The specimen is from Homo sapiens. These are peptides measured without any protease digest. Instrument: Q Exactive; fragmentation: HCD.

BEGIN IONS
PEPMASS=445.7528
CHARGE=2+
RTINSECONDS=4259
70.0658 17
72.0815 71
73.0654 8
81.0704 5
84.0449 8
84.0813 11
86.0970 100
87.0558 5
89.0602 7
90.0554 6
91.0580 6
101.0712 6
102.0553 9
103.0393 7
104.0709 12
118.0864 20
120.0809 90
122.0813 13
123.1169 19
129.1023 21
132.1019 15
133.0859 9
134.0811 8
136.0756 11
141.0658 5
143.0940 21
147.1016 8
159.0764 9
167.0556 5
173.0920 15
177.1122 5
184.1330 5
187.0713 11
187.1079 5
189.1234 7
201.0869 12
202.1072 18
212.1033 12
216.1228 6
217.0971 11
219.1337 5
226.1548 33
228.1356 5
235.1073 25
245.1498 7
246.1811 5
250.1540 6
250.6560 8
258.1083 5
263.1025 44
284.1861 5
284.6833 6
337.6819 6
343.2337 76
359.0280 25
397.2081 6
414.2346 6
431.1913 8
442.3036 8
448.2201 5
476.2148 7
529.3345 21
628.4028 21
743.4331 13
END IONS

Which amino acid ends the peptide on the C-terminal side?
Valine, V.

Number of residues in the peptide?
Its length is 8 residues.

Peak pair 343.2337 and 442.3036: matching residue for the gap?
The observed gap, 99.0699, agrees with the residue mass of valine (V), 99.0684.

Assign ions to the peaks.
118.0864 y(1); 246.1811 y(2); 343.2337 y(3); 442.3036 y(4); 529.3345 y(5); 628.4028 y(6); 743.4331 y(7); 263.1025 b(2); 431.1913 b(4)-H2O; 235.1073 a(2); 187.1079 VS internal; 226.1548 PK internal; 70.0658 immonium P; 72.0815 immonium V; 84.0813 immonium K-NH3; 120.0809 immonium F

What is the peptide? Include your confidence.
1) FDVSVPKV, probability 0.99